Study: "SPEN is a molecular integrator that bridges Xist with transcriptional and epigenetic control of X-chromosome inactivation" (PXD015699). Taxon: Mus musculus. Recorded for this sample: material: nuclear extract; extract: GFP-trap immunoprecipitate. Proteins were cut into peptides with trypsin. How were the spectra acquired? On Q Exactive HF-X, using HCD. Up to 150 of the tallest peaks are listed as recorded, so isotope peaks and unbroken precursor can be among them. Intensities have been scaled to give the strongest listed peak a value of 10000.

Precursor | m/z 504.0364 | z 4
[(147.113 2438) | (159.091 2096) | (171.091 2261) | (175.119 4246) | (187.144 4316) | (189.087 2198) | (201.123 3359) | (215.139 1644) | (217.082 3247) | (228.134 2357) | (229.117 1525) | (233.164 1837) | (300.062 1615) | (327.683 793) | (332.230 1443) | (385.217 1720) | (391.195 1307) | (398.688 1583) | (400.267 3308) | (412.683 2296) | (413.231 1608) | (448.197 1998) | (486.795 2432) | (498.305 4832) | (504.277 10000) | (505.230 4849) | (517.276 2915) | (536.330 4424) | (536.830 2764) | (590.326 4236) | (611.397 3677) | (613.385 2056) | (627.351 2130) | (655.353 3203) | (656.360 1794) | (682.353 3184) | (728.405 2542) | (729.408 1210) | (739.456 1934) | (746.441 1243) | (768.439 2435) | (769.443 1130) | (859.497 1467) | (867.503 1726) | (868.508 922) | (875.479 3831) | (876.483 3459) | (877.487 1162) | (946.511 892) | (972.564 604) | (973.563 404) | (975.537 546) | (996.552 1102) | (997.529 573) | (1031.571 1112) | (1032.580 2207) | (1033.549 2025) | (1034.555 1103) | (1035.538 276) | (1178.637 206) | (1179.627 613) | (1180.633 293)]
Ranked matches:
* VRELLQQISAFDNVPRK | 99%
PTMs: none
Intensity explained: 31%
Protein match: Cell growth-regulating nucleolar protein (Lyar, Q08288)
Location: 94-110
Species: Mus musculus
Order taken from the database: V1-E3, N13-V14, P15-R16
Ions assigned:
147.113	y1
385.217	b3
400.267	y3
498.305	b4
517.276	y9++
611.397	b5
613.385	y5
728.405	y6
729.408	y6 iso1
739.456	b6
867.503	b7
868.508	b7 iso1
875.479	y7
876.483	y7 iso1
877.487	y7 iso2
946.511	y8
1033.549	y9
1034.555	y9 iso1
Probable second peptide in the scan: TDIFGVEETAIGKK, charge 3, m/z 503.27; its peaks: b2 217.082, y3 332.230, y7 746.441, y10 1031.571, y11 1178.637